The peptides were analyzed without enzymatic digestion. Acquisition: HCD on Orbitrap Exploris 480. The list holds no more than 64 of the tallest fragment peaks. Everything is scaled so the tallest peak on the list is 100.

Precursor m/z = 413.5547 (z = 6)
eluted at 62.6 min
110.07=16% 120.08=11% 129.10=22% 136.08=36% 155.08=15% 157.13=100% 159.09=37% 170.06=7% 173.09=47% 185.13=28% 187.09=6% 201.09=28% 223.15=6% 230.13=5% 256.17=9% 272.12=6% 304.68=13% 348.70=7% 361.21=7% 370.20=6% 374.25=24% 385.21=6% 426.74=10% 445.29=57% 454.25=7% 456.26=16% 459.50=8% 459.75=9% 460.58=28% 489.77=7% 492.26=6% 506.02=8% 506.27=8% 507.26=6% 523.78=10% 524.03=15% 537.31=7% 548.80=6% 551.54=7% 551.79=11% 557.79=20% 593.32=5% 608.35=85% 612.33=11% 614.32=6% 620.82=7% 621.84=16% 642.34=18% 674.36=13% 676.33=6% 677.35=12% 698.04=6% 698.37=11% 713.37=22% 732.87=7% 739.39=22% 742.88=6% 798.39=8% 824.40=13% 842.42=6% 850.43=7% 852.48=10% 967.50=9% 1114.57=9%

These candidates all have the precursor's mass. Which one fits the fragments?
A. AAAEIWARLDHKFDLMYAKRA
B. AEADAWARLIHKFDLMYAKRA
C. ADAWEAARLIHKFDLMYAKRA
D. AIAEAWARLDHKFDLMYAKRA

D, i.e. AIAEAWARLDHKFDLMYAKRA. Count of matched b and y ions: 18 for A, 16 for B, 14 for C and 20 for D.

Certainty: 99%
Assigned peaks:
110.07	immonium H
120.08	immonium F
136.08	immonium Y
157.13	a2
159.09	immonium W
173.09	int AE-CO
185.13	b2
201.09	int AE
223.15	y4^2+
256.17	b3
272.12	int AEA
304.68	y5^2+
370.20	y6^2+
374.25	y3
385.21	b4
426.74	y7^2+
445.29	y4
456.26	int ARLD
460.58	y11^3+
557.79	y9^2+
608.35	y5
612.33	y15^3+
621.84	y10^2+
674.36	y16^3+
698.04	y17^3+
698.37	y17^3+ 13C
739.39	y6
852.48	y7
967.50	y8
1114.57	y9